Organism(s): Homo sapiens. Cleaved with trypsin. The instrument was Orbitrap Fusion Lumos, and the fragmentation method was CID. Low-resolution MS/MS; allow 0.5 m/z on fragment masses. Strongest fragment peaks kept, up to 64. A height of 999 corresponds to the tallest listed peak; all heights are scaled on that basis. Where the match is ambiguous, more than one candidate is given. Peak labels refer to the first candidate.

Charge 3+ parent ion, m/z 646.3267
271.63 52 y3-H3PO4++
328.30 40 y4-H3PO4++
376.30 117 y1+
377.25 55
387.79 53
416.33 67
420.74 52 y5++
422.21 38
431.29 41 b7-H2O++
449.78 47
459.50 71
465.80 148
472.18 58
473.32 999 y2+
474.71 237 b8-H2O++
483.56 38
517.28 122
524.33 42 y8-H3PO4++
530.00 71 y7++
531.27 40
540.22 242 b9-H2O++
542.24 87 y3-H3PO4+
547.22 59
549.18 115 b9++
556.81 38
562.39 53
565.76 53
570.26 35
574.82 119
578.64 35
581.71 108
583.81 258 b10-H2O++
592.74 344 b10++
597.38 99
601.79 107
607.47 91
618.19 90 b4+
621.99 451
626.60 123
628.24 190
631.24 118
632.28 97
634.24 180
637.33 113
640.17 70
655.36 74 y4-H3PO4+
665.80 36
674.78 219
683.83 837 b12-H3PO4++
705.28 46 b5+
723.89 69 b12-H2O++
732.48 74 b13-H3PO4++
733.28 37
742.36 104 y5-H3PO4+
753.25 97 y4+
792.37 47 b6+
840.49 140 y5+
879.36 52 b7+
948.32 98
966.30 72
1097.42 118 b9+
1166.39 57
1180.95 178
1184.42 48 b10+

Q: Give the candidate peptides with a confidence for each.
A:
#1 (tmt)-SSTLSSSSMSLS(ph)PK(tmt): firm

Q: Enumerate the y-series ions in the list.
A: y1, y2, y4, y5 and y7.

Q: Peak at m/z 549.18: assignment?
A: m/z 549.18 is assigned as b9++, that is, the first 9 residues (SSTLSSSSM), charge 2+.

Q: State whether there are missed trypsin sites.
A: The peptide contains none.

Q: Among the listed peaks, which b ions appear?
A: b4, b5, b6, b7, b9 and b10.